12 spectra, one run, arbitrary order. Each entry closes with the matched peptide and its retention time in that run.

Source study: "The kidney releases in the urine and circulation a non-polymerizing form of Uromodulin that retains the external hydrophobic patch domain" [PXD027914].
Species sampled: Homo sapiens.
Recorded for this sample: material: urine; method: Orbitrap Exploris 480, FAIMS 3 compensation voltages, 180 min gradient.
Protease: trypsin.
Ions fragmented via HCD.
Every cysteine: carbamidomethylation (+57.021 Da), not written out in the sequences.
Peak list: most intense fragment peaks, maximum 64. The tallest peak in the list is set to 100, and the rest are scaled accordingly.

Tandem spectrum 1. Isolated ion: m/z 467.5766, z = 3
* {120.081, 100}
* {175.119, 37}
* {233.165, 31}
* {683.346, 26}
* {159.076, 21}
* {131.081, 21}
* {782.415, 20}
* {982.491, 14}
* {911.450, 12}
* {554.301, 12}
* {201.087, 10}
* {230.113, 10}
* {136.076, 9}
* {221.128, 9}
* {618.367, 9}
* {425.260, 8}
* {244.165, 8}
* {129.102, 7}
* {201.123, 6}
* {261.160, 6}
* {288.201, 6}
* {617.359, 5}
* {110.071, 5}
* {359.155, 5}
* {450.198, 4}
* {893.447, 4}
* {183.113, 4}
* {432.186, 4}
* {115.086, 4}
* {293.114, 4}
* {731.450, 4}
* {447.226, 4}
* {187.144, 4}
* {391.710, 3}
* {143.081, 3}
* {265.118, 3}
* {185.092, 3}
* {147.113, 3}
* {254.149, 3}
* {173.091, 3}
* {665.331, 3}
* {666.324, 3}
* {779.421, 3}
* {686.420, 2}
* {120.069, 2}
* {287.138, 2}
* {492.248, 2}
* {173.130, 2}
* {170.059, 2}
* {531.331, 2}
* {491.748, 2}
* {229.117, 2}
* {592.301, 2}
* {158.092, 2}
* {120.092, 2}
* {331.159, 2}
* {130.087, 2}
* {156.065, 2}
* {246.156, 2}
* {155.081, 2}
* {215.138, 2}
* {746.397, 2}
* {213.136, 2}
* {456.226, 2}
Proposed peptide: FLSAAEVEEHLR
Match confidence: very strong
Annotation: 120.081 [immonium F], 175.119 [y1], 233.165 [a2], 683.346 [y5], 159.076 [internal SA], 131.081 [internal SA-CO], 782.415 [y6], 982.491 [y8], 911.450 [y7], 554.301 [y4], 201.087 [internal AE], 230.113 [internal SAA], 425.260 [y3], 201.123 [internal LS], 261.160 [b2], 288.201 [y2], 110.071 [immonium H], 359.155 [internal SAAE], 893.447 [y7-H2O], 183.113 [internal LS-H2O], 115.086 [internal AA-CO], 447.226 [y7-H2O++], 391.710 [y6++], 143.081 [internal AA], 173.091 [internal AE-CO], 665.331 [y5-H2O], 666.324 [y5-NH3], 492.248 [y8++ isotope], 491.748 [y8++], 229.117 [internal EV], 158.092 [y1-NH3], 213.136 [y3++], 456.226 [y7++]
RT: 65.2 min

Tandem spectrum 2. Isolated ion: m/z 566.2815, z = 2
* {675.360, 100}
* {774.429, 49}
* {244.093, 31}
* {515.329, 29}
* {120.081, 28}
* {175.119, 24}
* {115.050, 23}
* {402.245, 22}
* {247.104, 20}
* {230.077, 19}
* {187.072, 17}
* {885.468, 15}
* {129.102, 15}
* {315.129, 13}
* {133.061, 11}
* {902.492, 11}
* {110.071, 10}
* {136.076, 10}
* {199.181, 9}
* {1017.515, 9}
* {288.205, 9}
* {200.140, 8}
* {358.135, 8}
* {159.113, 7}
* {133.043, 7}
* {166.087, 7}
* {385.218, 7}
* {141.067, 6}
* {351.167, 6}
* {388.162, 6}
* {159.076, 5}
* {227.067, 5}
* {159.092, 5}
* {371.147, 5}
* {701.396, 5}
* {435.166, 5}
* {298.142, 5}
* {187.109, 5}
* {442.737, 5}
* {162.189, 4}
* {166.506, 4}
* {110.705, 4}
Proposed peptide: [+43.0058]-ADQVCINLR
Match confidence: strong
Annotation: 675.360 [y5], 774.429 [y6], 244.093 [internal DQ], 515.329 [y4], 175.119 [y1], 115.050 [b1], 402.245 [y3], 230.077 [b2], 885.468 [y7-NH3], 902.492 [y7], 1017.515 [y8], 288.205 [y2], 358.135 [b3], 133.043 [immonium C(cam)], 385.218 [y3-NH3], 388.162 [internal QVC]
RT: 72.7 min

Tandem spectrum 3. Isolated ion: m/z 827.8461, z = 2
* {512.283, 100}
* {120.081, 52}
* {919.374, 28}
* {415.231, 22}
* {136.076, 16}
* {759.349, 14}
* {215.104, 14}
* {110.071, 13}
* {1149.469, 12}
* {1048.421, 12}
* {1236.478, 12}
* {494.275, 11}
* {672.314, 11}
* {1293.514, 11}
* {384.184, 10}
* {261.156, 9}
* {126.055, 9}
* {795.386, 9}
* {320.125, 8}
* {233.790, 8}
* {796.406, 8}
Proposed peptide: VDFGSTECSCPPGGGK
Match confidence: very strong
Annotation: 512.283 [y6], 120.081 [immonium F], 919.374 [y9], 415.231 [y5], 759.349 [y8], 215.104 [b2], 1149.469 [y11], 1048.421 [y10], 672.314 [y7], 1293.514 [y13], 261.156 [y3], 320.125 [internal DFG]
RT: 35.0 min

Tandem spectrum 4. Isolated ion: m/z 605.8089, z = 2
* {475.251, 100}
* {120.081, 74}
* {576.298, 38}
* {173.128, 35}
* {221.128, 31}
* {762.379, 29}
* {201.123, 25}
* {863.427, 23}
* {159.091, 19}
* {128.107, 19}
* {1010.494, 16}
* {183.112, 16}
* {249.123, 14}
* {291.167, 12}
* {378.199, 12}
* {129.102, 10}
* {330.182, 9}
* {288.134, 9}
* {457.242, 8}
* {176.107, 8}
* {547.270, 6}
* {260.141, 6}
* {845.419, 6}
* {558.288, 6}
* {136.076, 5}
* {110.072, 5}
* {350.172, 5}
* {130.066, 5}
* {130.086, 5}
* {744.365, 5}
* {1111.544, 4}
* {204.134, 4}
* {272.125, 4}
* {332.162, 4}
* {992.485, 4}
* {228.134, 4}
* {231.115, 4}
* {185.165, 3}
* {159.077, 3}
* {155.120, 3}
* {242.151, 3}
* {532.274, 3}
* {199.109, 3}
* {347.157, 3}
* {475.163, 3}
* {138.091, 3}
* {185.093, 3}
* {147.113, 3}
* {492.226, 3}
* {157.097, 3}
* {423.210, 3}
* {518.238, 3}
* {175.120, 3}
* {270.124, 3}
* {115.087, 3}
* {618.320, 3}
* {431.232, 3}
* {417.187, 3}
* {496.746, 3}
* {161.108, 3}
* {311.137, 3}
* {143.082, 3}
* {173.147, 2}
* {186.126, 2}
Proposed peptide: VTFTWTPSSGK
Match confidence: very strong
Annotation: 475.251 [y5], 120.081 [immonium F], 576.298 [y6], 173.128 [a2], 221.128 [internal TF-CO], 762.379 [y7], 201.123 [b2], 863.427 [y8], 159.091 [immonium W], 1010.494 [y9], 183.112 [b2-H2O], 249.123 [internal TF], 291.167 [y3], 378.199 [y4], 129.102 [y1-H2O], 330.182 [b3-H2O], 288.134 [internal TW], 457.242 [y5-H2O], 547.270 [y10-H2O++], 260.141 [internal TW-CO], 845.419 [y8-H2O], 558.288 [y6-H2O], 350.172 [internal TFT], 130.086 [y1-NH3], 744.365 [y7-H2O], 1111.544 [y10], 204.134 [y2], 272.125 [internal PSS], 332.162 [internal TFT-H2O], 992.485 [y9-H2O], 231.115 [internal TF-H2O], 199.109 [internal TP], 185.093 [internal PS], 147.113 [y1], 157.097 [internal PS-CO], 423.210 [y8-H2O++], 270.124 [internal TW-H2O], 431.232 [b4-H2O], 496.746 [y9-H2O++]
RT: 58.5 min

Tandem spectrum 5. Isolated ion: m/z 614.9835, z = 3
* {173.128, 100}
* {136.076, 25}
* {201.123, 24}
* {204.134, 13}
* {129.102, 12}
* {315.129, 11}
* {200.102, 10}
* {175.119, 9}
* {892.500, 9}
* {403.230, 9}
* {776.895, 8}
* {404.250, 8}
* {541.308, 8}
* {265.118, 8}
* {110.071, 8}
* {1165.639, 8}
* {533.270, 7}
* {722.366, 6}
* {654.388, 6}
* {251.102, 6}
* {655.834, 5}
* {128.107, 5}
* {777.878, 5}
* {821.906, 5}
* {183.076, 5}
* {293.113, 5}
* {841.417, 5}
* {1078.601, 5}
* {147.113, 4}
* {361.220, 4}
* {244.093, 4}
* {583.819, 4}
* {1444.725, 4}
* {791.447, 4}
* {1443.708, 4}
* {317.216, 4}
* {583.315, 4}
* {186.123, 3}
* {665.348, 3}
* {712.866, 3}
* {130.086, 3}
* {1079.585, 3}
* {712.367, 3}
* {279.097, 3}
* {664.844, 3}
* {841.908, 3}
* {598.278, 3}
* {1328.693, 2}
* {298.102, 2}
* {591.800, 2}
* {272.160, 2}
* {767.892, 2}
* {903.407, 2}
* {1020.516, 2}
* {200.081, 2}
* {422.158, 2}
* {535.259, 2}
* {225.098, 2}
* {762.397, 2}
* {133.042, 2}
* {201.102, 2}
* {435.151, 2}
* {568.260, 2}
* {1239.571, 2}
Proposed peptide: TVAQN[+0.9840]YSSVTHLHSIGK
Match confidence: very strong
Annotation: 173.128 [a2], 136.076 [immonium Y], 201.123 [b2], 204.134 [y2], 129.102 [y1-H2O], 315.129 [internal AQN[+0.9840]], 200.102 [internal AQ], 892.500 [y8], 404.250 [y4], 541.308 [y5], 110.071 [immonium H], 1165.639 [y11], 722.366 [y13++], 654.388 [y6], 251.102 [internal YS], 655.834 [y12-H2O++], 777.878 [y14-NH3++], 821.906 [y15++], 1078.601 [y10], 147.113 [y1], 244.093 [internal QN[+0.9840]], 583.819 [y11++ isotope], 791.447 [y7], 1443.708 [y13], 317.216 [y3], 583.315 [y11++], 186.123 [y2-H2O], 665.348 [y12++ isotope], 130.086 [y1-NH3], 279.097 [internal N[+0.9840]Y], 664.844 [y12++], 1328.693 [y12], 272.160 [b3], 225.098 [internal HS]
RT: 41.5 min

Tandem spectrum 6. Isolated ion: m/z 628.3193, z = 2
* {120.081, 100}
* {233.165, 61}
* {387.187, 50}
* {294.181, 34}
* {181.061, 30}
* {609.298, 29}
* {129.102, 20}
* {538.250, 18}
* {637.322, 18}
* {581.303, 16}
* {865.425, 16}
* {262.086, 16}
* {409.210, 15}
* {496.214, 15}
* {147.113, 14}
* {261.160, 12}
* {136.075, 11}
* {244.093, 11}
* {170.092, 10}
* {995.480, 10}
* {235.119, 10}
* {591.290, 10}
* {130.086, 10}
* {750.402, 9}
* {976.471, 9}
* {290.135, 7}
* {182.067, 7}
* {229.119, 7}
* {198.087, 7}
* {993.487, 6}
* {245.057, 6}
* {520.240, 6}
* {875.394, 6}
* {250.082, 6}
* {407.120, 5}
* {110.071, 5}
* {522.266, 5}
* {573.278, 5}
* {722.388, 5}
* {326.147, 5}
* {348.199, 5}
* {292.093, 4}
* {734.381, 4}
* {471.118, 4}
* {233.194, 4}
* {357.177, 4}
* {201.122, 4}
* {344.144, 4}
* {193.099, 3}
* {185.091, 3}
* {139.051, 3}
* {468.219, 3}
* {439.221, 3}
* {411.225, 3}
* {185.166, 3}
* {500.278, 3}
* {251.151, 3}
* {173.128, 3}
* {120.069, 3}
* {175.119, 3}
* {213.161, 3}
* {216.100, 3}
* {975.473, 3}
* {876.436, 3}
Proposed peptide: FLSSSPHLPPSS
Match confidence: very strong
Annotation: 120.081 [immonium F], 233.165 [a2], 387.187 [y4], 637.322 [y6], 261.160 [b2], 995.480 [y10], 290.135 [y3], 110.071 [immonium H], 734.381 [y7], 500.278 [y5]
RT: 51.7 min

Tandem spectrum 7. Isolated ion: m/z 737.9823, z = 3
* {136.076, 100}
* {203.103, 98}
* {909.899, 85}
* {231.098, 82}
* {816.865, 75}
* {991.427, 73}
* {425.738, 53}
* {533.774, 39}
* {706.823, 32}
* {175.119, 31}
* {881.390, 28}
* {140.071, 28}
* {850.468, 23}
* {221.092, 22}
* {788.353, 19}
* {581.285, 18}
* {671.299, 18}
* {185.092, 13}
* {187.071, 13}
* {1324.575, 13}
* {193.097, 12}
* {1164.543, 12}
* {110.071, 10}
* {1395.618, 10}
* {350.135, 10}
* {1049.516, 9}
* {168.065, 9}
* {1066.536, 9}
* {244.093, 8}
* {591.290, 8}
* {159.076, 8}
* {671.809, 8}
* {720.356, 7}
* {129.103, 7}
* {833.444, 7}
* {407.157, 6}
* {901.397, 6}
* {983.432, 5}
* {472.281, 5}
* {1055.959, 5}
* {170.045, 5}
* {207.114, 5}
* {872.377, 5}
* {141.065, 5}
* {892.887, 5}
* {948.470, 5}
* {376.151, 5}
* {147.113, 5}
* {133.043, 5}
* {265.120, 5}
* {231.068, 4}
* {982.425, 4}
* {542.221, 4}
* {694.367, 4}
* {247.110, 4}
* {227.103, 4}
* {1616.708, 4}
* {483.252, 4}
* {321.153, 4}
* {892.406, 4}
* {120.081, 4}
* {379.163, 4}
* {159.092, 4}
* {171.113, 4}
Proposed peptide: TEYGEGYACDTDLRGWYR
Match confidence: very strong
Annotation: 136.076 [immonium Y], 203.103 [a2], 909.899 [y15++], 231.098 [b2], 816.865 [y13++], 991.427 [y16++], 425.738 [y6++], 533.774 [y8++], 706.823 [y11++], 175.119 [y1], 881.390 [y14++], 850.468 [y6], 221.092 [internal YG], 788.353 [y12++], 581.285 [y4], 671.299 [y10++], 187.071 [internal GE], 1324.575 [y10-NH3], 193.097 [internal YG-CO], 1164.543 [y9-NH3], 1395.618 [y11-NH3], 350.135 [internal EYG], 1049.516 [y8-NH3], 1066.536 [y8], 244.093 [internal GEG], 591.290 [y9++], 159.076 [internal GE-CO], 720.356 [y5-NH3], 833.444 [y6-NH3], 407.157 [internal YGEG], 1055.959 [y17++], 872.377 [y14-H2O++], 948.470 [y7-NH3], 376.151 [b3-H2O], 133.043 [immonium C(cam)], 982.425 [y16-H2O++], 483.252 [y7++], 321.153 [y2-NH3], 159.092 [immonium W]
RT: 71.9 min

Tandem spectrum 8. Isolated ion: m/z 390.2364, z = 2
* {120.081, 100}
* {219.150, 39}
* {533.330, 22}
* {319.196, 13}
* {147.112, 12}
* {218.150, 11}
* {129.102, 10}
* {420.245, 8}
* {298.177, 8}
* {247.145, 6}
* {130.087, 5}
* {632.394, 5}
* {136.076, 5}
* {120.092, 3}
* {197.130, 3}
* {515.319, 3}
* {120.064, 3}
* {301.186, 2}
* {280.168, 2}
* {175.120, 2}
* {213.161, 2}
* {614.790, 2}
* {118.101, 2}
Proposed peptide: FVLTTAK
Match confidence: very strong
Annotation: 120.081 [immonium F], 219.150 [a2], 533.330 [y5], 319.196 [y3], 147.112 [y1], 218.150 [y2], 129.102 [y1-H2O], 420.245 [y4], 247.145 [b2], 130.087 [y1-NH3], 632.394 [y6], 515.319 [y5-H2O], 301.186 [y3-H2O], 213.161 [internal VL]
RT: 28.7 min

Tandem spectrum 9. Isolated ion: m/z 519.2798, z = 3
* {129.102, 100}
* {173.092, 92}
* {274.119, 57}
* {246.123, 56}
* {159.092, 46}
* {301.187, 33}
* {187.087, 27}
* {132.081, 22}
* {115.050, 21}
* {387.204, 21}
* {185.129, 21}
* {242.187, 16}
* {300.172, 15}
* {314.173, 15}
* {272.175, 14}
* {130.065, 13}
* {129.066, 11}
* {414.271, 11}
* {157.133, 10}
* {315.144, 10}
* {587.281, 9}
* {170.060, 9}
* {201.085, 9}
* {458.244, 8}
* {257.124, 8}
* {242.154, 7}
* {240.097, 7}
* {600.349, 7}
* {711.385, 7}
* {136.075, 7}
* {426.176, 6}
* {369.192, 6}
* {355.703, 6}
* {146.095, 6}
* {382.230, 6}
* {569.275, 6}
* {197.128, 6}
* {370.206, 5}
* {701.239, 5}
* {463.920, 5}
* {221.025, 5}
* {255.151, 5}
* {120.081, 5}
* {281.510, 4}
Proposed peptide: SWLAELQQWLKPG
Match confidence: very strong
Annotation: 173.092 [y2], 274.119 [b2], 246.123 [a2], 159.092 [immonium W], 301.187 [y3], 387.204 [b3], 185.129 [internal LA], 242.187 [internal LK], 300.172 [internal WL], 314.173 [internal LAE], 272.175 [internal WL-CO], 414.271 [y4], 157.133 [internal LA-CO], 315.144 [internal QW], 587.281 [b5], 201.085 [internal AE], 458.244 [b4], 257.124 [internal QQ], 600.349 [y5], 711.385 [y6-NH3], 369.192 [b3-H2O], 569.275 [b5-H2O], 370.206 [internal LQQ]
RT: 153.9 min

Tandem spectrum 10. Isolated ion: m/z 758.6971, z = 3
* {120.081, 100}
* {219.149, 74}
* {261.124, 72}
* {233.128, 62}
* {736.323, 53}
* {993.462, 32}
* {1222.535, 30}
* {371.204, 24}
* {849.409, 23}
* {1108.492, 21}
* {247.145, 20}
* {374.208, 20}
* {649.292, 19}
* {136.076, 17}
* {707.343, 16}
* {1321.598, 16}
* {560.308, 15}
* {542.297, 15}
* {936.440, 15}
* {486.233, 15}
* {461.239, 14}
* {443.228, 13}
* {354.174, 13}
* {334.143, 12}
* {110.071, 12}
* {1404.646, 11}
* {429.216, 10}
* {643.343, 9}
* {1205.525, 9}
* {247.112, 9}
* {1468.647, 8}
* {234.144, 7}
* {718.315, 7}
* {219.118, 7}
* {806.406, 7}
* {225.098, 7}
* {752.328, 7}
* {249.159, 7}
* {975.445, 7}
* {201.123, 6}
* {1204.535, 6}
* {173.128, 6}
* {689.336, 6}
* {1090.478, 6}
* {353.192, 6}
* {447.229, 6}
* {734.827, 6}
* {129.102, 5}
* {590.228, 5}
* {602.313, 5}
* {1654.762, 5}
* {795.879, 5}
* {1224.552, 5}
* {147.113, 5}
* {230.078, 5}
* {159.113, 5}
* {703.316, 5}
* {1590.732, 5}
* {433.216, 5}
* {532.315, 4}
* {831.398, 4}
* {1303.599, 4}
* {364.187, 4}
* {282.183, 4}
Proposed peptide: VFPYISVM[+15.9949]VNN[+0.9840]GSLSYDHSK
Match confidence: very strong
Annotation: 120.081 [immonium F], 219.149 [a2], 261.124 [internal PY], 233.128 [internal PY-CO], 736.323 [y6], 993.462 [y9], 1222.535 [y11], 371.204 [y3], 849.409 [y7], 1108.492 [y10], 247.145 [b2], 374.208 [internal PYI], 649.292 [y5], 136.076 [immonium Y], 707.343 [internal PYISVM[+15.9949]], 1321.598 [y12], 560.308 [internal PYISV], 936.440 [y8], 486.233 [y4], 461.239 [internal PYIS], 354.174 [y3-NH3], 334.143 [internal SVM[+15.9949]], 110.071 [immonium H], 1404.646 [y13-CH4SO], 1205.525 [y11-NH3], 247.112 [internal VM[+15.9949]], 1468.647 [y13], 234.144 [y2], 718.315 [y6-H2O], 219.118 [internal VM[+15.9949]-CO], 225.098 [internal HS], 975.445 [y9-H2O], 201.123 [internal IS], 1204.535 [y11-H2O], 173.128 [internal IS-CO], 1090.478 [y10-H2O], 353.192 [y3-H2O], 447.229 [internal ISVM[+15.9949]], 734.827 [y13++], 129.102 [y1-H2O], 1654.762 [y15], 147.113 [y1], 230.078 [internal NN[+0.9840]], 1590.732 [y15-CH4SO], 831.398 [y7-H2O], 1303.599 [y12-H2O], 364.187 [internal YIS]
RT: 92.0 min

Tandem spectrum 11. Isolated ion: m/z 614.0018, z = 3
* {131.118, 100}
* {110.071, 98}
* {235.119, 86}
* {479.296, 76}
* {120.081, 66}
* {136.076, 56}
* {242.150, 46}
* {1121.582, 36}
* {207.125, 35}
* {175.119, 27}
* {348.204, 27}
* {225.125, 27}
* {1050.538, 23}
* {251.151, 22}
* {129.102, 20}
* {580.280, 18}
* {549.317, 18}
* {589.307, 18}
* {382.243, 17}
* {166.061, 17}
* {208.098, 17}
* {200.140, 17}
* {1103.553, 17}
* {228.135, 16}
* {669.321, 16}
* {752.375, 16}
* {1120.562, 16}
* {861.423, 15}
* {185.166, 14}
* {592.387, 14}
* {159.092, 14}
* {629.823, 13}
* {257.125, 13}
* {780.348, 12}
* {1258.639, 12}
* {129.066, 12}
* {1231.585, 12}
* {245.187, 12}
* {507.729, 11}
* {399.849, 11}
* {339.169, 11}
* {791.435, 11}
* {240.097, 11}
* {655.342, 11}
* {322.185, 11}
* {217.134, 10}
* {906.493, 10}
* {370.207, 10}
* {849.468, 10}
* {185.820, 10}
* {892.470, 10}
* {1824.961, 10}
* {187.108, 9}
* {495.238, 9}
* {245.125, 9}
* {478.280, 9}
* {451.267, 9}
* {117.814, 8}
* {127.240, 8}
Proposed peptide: LQQVLHAGSGPCLPHLL
Match confidence: very strong
Annotation: 110.071 [immonium H], 479.296 [y4], 242.150 [b2], 1121.582 [y11], 348.204 [internal LPH], 225.125 [b2-NH3], 1050.538 [y10], 382.243 [y3], 1103.553 [y11-H2O], 592.387 [y5], 629.823 [y12++], 1258.639 [y12], 1231.585 [b12-NH3], 245.187 [y2], 906.493 [y8], 370.207 [b3], 849.468 [y7], 478.280 [internal QVLH], 451.267 [b4-H2O]
RT: 82.4 min

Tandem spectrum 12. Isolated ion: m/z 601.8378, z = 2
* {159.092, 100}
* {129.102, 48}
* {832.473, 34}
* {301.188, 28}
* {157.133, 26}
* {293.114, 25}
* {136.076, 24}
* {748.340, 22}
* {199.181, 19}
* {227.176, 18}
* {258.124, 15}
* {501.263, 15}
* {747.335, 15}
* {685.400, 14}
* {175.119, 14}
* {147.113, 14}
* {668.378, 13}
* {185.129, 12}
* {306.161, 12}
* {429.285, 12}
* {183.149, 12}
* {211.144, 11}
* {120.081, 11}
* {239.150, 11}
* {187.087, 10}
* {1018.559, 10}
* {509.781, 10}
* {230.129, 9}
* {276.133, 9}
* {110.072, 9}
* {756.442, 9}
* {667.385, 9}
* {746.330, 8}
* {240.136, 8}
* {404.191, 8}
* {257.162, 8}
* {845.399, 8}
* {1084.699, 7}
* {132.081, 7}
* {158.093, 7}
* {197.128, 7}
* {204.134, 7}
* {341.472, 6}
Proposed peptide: LAWFQQKPGK
Match confidence: very strong
Annotation: 159.092 [immonium W], 129.102 [y1-H2O], 832.473 [y7], 301.188 [y3], 157.133 [a2], 258.124 [internal AW], 501.263 [y8-NH3++], 685.400 [y6], 147.113 [y1], 668.378 [y6-NH3], 185.129 [b2], 429.285 [y4], 120.081 [immonium F], 1018.559 [y8], 509.781 [y8++], 230.129 [internal AW-CO], 276.133 [internal FQ], 404.191 [internal FQQ], 257.162 [internal QK], 204.134 [y2]
RT: 35.2 min